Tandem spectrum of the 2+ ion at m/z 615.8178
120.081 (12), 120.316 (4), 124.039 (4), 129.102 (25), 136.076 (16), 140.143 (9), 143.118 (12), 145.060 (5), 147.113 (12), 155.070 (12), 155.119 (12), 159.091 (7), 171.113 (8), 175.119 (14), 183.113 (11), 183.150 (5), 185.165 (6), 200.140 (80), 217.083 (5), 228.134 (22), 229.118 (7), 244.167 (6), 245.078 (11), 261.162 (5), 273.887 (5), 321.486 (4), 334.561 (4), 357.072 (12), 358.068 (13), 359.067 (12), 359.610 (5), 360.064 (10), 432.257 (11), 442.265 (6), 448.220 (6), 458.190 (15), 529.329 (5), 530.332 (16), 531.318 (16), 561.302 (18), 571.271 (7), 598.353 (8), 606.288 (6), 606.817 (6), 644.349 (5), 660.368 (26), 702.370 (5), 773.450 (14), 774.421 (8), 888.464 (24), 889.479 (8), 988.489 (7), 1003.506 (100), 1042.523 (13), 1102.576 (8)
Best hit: [+57.0215]-AVDDLVESVAR
Assignment confidence: 80%
Fragment ions: internal VA-CO at 143.118, internal VA at 171.113, y1 at 175.119, a2 at 200.140, internal ES at 217.083, b2 at 228.134, internal DL at 229.118, y4 at 432.257, b4 at 458.190, y5 at 561.302, b5 at 571.271, precursor-H2O^2+ at 606.817, y6 at 660.368, y7 at 773.450, y9 at 1003.506, y10 at 1102.576

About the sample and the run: Cleavage enzyme: trypsin. MS instrument: LTQ Orbitrap Elite | fragmentation: HCD.